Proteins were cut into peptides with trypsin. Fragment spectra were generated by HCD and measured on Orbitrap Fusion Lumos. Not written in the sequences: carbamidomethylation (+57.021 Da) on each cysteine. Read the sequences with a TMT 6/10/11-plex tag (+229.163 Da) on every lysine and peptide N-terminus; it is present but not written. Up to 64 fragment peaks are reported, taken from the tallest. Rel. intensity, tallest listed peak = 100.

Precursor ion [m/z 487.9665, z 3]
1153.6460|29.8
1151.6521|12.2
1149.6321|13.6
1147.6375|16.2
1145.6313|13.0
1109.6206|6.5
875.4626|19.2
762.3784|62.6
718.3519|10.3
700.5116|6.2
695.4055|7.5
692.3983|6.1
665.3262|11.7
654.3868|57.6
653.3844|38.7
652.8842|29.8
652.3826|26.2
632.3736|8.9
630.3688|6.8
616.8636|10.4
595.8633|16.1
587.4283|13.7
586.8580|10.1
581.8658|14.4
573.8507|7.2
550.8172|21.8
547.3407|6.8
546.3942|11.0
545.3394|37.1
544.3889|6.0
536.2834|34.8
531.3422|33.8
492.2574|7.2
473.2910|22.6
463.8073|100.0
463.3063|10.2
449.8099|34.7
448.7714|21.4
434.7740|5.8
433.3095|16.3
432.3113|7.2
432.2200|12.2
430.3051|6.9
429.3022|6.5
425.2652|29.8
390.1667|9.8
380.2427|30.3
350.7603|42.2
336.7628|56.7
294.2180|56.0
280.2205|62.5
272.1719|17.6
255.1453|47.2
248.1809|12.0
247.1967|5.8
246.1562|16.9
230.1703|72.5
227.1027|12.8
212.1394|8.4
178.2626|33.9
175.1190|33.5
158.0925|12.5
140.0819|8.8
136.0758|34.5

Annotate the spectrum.
175.12 y1
272.17 y2
536.28 y4
665.33 y5
762.38 y6
875.46 y7
587.43 b1
294.22 b1²⁺
700.51 b2
350.76 b2²⁺
463.81 b4²⁺
545.34 b5²⁺
595.86 b6²⁺
158.09 y1-NH3
255.15 y2-NH3
586.86 b6-H2O²⁺
390.17 PEY internal
136.08 immonium Y
230.17 tag ion

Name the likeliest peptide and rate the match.
KLPEYTPR
Probability: 99%

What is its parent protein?
Protein RCC2 (Rcc2, A0A3L7I8Y1), residues 511 to 518 (other genes whose proteins hold it: 1).

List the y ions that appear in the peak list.
y1, y2, y4, y5, y6 and y7.